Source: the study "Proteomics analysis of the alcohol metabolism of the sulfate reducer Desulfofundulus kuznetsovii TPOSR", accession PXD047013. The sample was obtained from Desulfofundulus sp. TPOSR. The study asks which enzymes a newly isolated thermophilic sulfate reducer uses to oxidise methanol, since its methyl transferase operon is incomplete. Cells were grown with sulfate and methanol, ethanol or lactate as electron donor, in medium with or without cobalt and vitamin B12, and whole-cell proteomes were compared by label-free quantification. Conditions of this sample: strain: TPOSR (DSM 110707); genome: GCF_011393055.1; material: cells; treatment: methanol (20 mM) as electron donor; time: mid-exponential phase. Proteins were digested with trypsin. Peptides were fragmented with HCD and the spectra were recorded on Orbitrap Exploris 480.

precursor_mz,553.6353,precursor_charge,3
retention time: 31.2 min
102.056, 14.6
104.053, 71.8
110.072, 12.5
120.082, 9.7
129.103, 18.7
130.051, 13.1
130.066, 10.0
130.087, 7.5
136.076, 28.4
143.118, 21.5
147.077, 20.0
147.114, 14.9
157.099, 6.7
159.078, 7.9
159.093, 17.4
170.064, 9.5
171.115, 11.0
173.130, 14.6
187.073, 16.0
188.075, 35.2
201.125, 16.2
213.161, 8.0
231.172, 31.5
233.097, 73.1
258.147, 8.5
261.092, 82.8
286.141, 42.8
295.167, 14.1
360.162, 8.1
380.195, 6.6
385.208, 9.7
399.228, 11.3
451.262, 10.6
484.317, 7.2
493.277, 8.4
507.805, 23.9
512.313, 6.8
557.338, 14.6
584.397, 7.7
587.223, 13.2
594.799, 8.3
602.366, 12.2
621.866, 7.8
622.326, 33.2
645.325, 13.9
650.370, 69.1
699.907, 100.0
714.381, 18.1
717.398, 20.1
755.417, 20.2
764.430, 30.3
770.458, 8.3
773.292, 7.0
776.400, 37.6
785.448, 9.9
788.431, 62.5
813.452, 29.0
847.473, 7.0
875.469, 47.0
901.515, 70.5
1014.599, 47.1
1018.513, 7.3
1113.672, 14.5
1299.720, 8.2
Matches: {"MEVGEVLLADRLGEK": "very high, 99%"}
Chemical formula: C71H123N19O24S
Calculated monoisotopic mass: 1657.8709 Da
Mass error: +7.9 ppm
Explained intensity: 64%
Backbone bonds with an ion: 11 of 14
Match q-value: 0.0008
Precursor neutral mass: 1657.884 Da
Termini: one end was not made by the enzyme
Matched peaks: y1 147.11; y5 602.37; y6 717.40; y7 788.43; y8 901.52; y8++ 451.26; y9 1014.60; y9++ 507.81; y10 1113.67; y10++ 557.34; y11++ 621.87; y12++ 650.37; y13++ 699.91; y14++ 764.43; b2 261.09; b3 360.16; y1-H2O 129.10; y1-NH3 130.09; y2-H2O 258.15; y14-H2O++ 755.42; a2 233.10; internal LG-CO 143.12; internal VG 157.10; internal GE-CO 159.08; internal LG 171.12; internal GE 187.07; internal VL 213.16; internal EVG 286.14; internal VGEV 385.21; internal GEVL 399.23; imm E 102.06; imm M 104.05